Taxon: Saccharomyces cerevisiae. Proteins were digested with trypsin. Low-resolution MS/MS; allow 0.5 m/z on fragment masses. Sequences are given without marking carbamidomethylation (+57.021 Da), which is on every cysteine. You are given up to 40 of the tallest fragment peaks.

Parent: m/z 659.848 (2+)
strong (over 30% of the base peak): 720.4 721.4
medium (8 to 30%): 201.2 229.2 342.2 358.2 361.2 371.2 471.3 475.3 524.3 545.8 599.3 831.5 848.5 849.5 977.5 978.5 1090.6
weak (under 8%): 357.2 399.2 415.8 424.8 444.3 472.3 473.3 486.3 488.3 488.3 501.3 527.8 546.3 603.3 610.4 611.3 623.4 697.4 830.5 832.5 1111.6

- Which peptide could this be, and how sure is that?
  1. VEIEQPVYDVK | 0.99

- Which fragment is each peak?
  {"361.2": "y3", "524.3": "y4", "623.4": "y5", "720.4": "y6", "848.5": "y7", "424.8": "y7^2", "977.5": "y8", "1090.6": "y9", "545.8": "y9^2", "610.4": "y10^2", "229.2": "b2", "342.2": "b3", "471.3": "b4", "599.3": "b5", "830.5": "y7-18", "831.5": "y7-17", "415.8": "y7-18^2", "201.2": "a2", "472.3": "b4 M+1", "721.4": "y6 M+1", "832.5": "y7-17 M+1", "849.5": "y7 M+1"}

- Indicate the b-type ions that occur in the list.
  b2, b3, b4 and b5.

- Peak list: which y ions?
  y3, y4, y5, y6, y7, y8, y9 and y10.